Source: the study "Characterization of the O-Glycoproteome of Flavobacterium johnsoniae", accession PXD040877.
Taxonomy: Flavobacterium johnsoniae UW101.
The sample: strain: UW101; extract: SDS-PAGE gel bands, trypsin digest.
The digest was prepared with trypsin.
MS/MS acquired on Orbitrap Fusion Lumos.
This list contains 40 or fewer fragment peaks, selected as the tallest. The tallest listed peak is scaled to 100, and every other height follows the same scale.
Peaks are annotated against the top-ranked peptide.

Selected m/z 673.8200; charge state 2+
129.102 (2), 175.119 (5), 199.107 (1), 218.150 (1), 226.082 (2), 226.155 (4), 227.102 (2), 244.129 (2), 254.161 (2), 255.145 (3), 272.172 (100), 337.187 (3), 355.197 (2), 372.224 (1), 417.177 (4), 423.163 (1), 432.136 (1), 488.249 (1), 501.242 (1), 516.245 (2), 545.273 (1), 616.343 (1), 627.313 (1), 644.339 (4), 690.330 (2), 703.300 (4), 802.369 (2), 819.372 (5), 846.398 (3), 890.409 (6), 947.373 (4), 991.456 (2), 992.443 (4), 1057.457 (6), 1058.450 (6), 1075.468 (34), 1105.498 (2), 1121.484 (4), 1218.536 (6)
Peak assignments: 175.119 is y1, 272.172 is y2, 501.242 is y4, 703.300 is y6, 802.369 is y7, 992.443 is y8, 1121.484 is y9, 1218.536 is y10, 226.155 is b2, 355.197 is b3, 545.273 is b4, 644.339 is b5, 846.398 is b7, 1075.468 is b9, 254.161 is y2-H2O, 255.145 is y2-NH3, 337.187 is b3-H2O, 627.313 is b5-NH3, 1057.457 is b9-H2O, 1058.450 is b9-NH3, 616.343 is a5, 199.107 is int PE-CO, 227.102 is int PE, 417.177 is int PEW(kyn), 432.136 is int SDND, 516.245 is int PEW(kyn)V
Top candidate: KPEW(kyn)VSDNDPR, 0.90
Modifications: oxidation to kynurenine on W4; Formula: C57H87N17O21; Error: -0.6 ppm; Explained intensity: 87%; Bond coverage: 8 of 10; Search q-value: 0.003; Protein match: Uncharacterized protein (Fjoh_2059, A5FI83); Position in protein: 2181-2191; Species: Flavobacterium johnsoniae; Order not fixed by the main ion series: S6-D7, N8-D9